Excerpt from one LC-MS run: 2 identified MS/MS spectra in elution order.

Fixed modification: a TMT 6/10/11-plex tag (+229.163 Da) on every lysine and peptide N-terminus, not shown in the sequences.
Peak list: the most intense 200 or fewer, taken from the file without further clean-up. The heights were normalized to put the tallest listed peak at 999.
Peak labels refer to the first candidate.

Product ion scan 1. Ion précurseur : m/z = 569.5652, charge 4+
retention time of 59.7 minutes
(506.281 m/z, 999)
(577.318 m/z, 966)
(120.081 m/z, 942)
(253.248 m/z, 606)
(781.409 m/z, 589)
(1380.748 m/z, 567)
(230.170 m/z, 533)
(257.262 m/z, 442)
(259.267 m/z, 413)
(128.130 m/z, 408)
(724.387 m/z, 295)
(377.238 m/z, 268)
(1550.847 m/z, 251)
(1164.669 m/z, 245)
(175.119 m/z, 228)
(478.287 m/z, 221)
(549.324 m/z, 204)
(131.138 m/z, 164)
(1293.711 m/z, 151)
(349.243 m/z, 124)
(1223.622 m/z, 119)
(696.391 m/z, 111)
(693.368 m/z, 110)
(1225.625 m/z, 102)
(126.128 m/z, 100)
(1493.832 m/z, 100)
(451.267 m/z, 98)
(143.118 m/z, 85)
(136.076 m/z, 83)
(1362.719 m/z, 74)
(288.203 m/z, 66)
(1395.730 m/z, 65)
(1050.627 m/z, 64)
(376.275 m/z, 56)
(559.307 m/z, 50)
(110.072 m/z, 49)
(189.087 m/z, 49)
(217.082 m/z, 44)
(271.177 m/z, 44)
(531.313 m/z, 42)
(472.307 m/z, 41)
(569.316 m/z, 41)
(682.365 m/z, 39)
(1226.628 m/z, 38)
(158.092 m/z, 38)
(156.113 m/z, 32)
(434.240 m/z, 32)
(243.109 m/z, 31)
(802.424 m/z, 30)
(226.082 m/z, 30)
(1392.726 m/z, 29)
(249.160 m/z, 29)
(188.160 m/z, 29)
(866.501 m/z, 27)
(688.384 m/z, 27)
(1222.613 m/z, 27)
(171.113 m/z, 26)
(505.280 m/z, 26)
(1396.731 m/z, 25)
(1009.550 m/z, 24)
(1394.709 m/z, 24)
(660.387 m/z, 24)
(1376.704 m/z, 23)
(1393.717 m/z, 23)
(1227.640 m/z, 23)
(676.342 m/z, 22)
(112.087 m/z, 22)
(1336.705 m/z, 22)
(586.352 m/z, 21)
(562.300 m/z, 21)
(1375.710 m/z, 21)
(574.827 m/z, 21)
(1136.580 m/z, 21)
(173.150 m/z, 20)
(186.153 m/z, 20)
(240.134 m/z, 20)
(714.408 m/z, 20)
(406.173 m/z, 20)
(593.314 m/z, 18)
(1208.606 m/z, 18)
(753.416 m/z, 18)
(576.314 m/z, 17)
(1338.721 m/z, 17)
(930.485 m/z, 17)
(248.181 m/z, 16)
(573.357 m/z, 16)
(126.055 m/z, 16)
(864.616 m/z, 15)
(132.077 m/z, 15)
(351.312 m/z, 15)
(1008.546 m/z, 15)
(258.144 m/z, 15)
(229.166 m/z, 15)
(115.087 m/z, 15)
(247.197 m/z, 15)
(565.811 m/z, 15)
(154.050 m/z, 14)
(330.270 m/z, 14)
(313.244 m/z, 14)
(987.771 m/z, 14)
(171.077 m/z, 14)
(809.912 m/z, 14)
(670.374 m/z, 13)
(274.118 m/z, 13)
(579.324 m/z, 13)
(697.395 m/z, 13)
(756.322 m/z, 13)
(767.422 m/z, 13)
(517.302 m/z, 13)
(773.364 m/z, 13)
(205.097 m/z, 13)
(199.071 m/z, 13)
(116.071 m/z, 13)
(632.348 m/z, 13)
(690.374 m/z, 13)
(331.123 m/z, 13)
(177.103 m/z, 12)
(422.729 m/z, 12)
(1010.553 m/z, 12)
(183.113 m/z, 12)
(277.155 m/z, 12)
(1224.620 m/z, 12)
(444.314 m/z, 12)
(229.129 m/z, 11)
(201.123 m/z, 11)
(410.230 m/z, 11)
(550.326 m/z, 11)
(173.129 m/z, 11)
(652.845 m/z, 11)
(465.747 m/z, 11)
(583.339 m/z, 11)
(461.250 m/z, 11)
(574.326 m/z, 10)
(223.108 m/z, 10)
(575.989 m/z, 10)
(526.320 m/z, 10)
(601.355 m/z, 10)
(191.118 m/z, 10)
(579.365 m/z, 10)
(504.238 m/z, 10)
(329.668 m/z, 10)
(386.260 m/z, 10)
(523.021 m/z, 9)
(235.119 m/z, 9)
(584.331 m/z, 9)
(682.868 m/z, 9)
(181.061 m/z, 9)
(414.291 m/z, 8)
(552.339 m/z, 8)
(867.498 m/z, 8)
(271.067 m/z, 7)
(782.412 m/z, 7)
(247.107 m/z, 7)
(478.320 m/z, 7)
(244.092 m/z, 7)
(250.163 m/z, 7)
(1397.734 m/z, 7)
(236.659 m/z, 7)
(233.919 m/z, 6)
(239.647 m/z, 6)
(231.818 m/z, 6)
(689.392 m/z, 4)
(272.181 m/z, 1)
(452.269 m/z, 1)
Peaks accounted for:
| m/z | ion |
|---|---|
| 175.119 | y1 |
| 288.203 | y2 |
| 451.267 | y3 |
| 579.324 | y4 |
| 693.368 | y5 |
| 1050.627 | y6 |
| 1164.669 | y7 |
| 1293.711 | y8 |
| 1380.748 | y9 |
| 1493.832 | y10 |
| 1550.847 | y11 |
| 377.238 | b1 |
| 506.281 | b2 |
| 577.318 | b3 |
| 724.387 | b4 |
| 781.409 | b5 |
| 158.092 | y1-17 |
| 271.177 | y2-17 |
| 434.240 | y3-17 |
| 562.300 | y4-17 |
| 676.342 | y5-17 |
| 517.302 | y6-17^2+ |
| 574.326 | y7-17^2+ |
| 682.365 | y9-17^2+ |
| 767.422 | y11-17^2+ |
| 559.307 | b3-18 |
| 349.243 | a1 |
| 478.287 | a2 |
| 549.324 | a3 |
| 696.391 | a4 |
| 753.416 | a5 |
| 569.316 | p^4+ |
| 143.118 | GL-28 internal |
| 171.113 | GL internal |
| 173.129 | LS-28 internal |
| 177.103 | FG-28 internal |
| 183.113 | LS-18 internal |
| 189.087 | SE-28 internal |
| 199.071 | SE-18 internal |
| 201.123 | LS internal |
| 205.097 | FG internal |
| 217.082 | SE internal |
| 226.082 | EN-18 internal |
| 240.134 | GLS-18 internal |
| 243.109 | NQ internal |
| 244.092 | EN internal |
| 249.160 | YL-28 internal |
| 258.144 | GLS internal |
| 277.155 | YL internal |
| 331.123 | SEN internal |
| 406.173 | NQY internal |
| 444.314 | NK-28 internal |
| 472.307 | NK internal |
| 583.339 | ENK-18 internal |
| 586.352 | NKN internal |
| 601.355 | ENK internal |
| 688.384 | SENK internal |
| 714.408 | NKNQ internal |
| 112.087 | imm(R-17) |
| 120.081 | imm(F) |
| 136.076 | imm(Y) |
| 230.170 | tag ion |
| 126.128 | reporter ion |
| 128.130 | reporter ion |
| 131.138 | reporter ion |
| 250.163 | YL-28 internal 13C |
| 272.181 | y2-17 13C |
| 452.269 | y3 13C |
| 550.326 | a3 13C |
| 574.827 | y7-17^2+ 13C |
| 682.868 | y9-17^2+ 13C |
| 689.392 | SENK internal 13C |
| 697.395 | a4 13C |
| 782.412 | b5 13C |
Top candidate: FEAFGLSENKNQYLR as its M+1 isotope
How sure: 99%
Chemical formula: C98[13C]8H162N24[15N]2O29
Explained intensity: 74%
Bond coverage: 14 of 14
Observed mass: 2274.232 Da (M+1 peak)
Order taken from the database: none

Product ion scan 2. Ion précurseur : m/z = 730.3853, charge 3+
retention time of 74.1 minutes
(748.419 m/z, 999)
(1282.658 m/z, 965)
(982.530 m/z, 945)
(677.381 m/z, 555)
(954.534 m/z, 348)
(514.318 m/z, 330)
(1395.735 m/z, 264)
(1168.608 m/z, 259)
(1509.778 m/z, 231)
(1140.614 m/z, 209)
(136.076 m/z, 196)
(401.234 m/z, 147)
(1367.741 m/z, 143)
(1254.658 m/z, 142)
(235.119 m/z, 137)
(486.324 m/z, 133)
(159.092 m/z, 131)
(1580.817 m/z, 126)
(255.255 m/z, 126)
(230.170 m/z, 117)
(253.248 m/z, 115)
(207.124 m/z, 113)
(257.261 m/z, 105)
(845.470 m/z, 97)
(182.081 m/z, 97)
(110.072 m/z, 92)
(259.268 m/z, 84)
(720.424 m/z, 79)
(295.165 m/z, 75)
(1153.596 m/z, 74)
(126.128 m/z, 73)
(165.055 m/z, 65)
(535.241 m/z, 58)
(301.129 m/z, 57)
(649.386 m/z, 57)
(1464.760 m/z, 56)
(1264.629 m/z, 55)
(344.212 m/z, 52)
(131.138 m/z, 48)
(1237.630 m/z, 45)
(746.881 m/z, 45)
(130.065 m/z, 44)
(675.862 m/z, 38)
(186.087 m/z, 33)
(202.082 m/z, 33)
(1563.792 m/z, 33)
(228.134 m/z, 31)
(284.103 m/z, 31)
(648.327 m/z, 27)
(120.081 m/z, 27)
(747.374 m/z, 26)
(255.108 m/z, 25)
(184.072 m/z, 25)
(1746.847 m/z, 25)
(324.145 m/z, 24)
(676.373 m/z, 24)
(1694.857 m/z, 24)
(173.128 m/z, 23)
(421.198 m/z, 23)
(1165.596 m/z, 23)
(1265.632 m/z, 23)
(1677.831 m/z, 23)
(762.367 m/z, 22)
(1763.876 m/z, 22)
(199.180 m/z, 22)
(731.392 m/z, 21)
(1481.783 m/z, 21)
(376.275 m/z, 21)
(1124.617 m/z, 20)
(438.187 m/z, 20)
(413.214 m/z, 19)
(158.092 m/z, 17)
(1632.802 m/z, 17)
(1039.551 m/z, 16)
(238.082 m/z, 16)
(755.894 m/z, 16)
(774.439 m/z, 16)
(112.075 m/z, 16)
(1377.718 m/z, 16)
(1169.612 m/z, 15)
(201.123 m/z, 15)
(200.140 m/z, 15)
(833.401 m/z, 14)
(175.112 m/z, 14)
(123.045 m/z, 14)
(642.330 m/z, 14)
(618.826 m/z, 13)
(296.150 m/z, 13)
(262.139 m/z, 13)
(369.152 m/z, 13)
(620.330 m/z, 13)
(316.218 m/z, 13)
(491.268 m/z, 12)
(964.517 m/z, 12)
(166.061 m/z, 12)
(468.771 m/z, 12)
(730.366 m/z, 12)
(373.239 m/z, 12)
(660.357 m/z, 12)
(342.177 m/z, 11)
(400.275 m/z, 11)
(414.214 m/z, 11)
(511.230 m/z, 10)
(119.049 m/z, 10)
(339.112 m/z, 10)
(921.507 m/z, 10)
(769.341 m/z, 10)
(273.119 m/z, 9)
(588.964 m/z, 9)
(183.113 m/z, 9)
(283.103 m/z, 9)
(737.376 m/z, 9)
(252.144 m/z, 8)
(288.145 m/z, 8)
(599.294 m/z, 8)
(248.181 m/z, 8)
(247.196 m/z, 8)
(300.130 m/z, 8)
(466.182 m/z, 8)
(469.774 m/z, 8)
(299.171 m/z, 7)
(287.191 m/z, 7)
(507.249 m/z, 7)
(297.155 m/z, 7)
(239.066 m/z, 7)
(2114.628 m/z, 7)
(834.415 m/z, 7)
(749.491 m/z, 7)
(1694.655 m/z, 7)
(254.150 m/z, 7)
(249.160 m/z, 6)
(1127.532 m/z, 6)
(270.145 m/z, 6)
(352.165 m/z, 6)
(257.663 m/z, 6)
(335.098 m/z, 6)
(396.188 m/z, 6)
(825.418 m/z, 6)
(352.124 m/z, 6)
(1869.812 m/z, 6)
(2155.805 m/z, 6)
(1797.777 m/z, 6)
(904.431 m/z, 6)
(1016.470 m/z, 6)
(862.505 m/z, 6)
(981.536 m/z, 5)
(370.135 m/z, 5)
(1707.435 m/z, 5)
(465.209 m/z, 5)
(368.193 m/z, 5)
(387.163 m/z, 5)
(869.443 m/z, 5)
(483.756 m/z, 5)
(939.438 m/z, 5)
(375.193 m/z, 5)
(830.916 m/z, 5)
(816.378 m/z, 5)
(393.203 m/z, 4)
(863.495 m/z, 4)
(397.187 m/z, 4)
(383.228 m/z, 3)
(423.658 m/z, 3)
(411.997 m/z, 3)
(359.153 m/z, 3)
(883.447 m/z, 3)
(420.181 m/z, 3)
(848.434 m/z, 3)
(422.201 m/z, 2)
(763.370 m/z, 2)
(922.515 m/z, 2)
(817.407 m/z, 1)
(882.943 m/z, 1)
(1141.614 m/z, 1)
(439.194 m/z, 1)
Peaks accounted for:
| m/z | ion |
|---|---|
| 182.081 | y1 |
| 295.165 | y2 |
| 344.212 | b1 |
| 401.234 | b2 |
| 514.318 | b3 |
| 677.381 | b4 |
| 748.419 | b5 |
| 845.470 | b6 |
| 982.530 | b7 |
| 1168.608 | b8 |
| 1282.658 | b9 |
| 1395.735 | b10 |
| 1509.778 | b11 |
| 1580.817 | b12 |
| 1694.857 | b13 |
| 383.228 | b2-18 |
| 660.357 | b4-17 |
| 964.517 | b7-18 |
| 1377.718 | b10-18 |
| 746.881 | b11-17^2+ |
| 1563.792 | b12-17 |
| 1677.831 | b13-17 |
| 1763.876 | b14-18 |
| 882.943 | b14-17^2+ |
| 316.218 | a1 |
| 373.239 | a2 |
| 486.324 | a3 |
| 649.386 | a4 |
| 720.424 | a5 |
| 954.534 | a7 |
| 1140.614 | a8 |
| 1254.658 | a9 |
| 1367.741 | a10 |
| 1481.783 | a11 |
| 158.092 | NA-28 internal |
| 173.128 | SL-28 internal |
| 183.113 | SL-18 internal |
| 184.072 | NS-18 internal |
| 186.087 | NA internal |
| 200.140 | NI-28 internal |
| 201.123 | SL internal |
| 202.082 | NS internal |
| 207.124 | PH-28 internal |
| 228.134 | NI internal |
| 235.119 | PH internal |
| 255.108 | ANS-18 internal |
| 273.119 | ANS internal |
| 296.150 | HW-28 internal |
| 299.171 | INA internal |
| 300.130 | NAN internal |
| 301.129 | WN internal |
| 324.145 | HW internal |
| 342.177 | NIN internal |
| 387.163 | NANS internal |
| 413.214 | NINA internal |
| 414.214 | WNI internal |
| 421.198 | PHW internal |
| 438.187 | HWN internal |
| 535.241 | PHWN internal |
| 648.327 | PHWNI internal |
| 762.367 | PHWNIN internal |
| 110.072 | imm(H) |
| 136.076 | imm(Y) |
| 159.092 | imm(W) |
| 230.170 | tag ion |
| 126.128 | reporter ion |
| 131.138 | reporter ion |
| 422.201 | PHW internal 13C |
| 439.194 | HWN internal 13C |
| 763.370 | PHWNIN internal 13C |
| 1141.614 | a8 13C |
| 1169.612 | b8 13C |
Top candidate: NGIYAPHWNINANSLLY
How sure: 99%
Chemical formula: C99[13C]4H150N25[15N]O27
Mass error: +3.3 ppm
Explained intensity: 82%
Bond coverage: 15 of 16
Observed mass: 2188.134 Da
Order taken from the database: S14-L15

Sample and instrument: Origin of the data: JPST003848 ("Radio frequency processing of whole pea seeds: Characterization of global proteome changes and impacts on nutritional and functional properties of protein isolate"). Source organism: Lathyrus oleraceus subsp. oleraceus. Recorded for this sample: material: seed protein isolate. The digesting enzyme was trypsin. Instrument used: Q Exactive.